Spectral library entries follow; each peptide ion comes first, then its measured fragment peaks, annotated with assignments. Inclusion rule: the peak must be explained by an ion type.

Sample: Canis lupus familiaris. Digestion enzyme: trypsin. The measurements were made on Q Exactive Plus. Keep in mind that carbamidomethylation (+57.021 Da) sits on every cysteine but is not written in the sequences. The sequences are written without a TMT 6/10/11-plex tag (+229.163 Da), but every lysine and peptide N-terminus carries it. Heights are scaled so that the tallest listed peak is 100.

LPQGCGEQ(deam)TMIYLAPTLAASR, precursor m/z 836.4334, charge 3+
m=101.071 i=10 "imm(Q)"
m=102.055 i=14 "imm(E)"
m=104.053 i=25 "imm(M)"
m=133.043 i=8 "imm(C(cam))"
m=136.076 i=100 "imm(Y)"
m=175.119 i=19 "y1"
m=181.096 i=9 "internal PT-H2O"
m=187.072 i=20 "internal GE"
m=199.107 i=8 "internal PT"
m=230.170 i=67 "tag ion"
m=249.159 i=18 "internal IY-CO"
m=277.154 i=11 "internal IY"
m=315.259 i=6 "a1"
m=316.113 i=6 "internal GEQ(deam)"
m=343.254 i=42 "b1"
m=383.229 i=10 "internal LAPT"
m=568.364 i=29 "b3"
m=625.388 i=13 "b4"
m=698.385 i=6 "y7-NH3"
m=715.410 i=76 "y7"
m=785.418 i=31 "b5"
m=786.445 i=56 "y8"
m=842.441 i=16 "b6"
m=899.531 i=29 "y9"
m=971.483 i=24 "b7"
m=1062.594 i=41 "y10"
m=1100.524 i=13 "b8"
m=1175.679 i=15 "y11"
m=1183.554 i=16 "b9-H2O"
m=1201.569 i=18 "b9"
m=1332.617 i=17 "b10"
Confidence: very strong

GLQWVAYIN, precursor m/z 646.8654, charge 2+
m=101.071 i=5 "imm(Q)"
m=133.061 i=15 "y1"
m=136.076 i=100 "imm(Y)"
m=159.092 i=36 "imm(W)"
m=230.170 i=68 "tag ion"
m=246.145 i=7 "y2"
m=249.159 i=7 "internal YI-CO"
m=277.154 i=4 "internal YI"
m=287.190 i=3 "b1"
m=400.276 i=9 "b2"
m=528.334 i=40 "b3"
m=686.420 i=8 "a4"
m=714.412 i=46 "b4"
m=785.490 i=5 "a5"
m=813.481 i=20 "b5"
m=884.525 i=26 "b6"
m=1047.580 i=5 "b7"
Confidence: very strong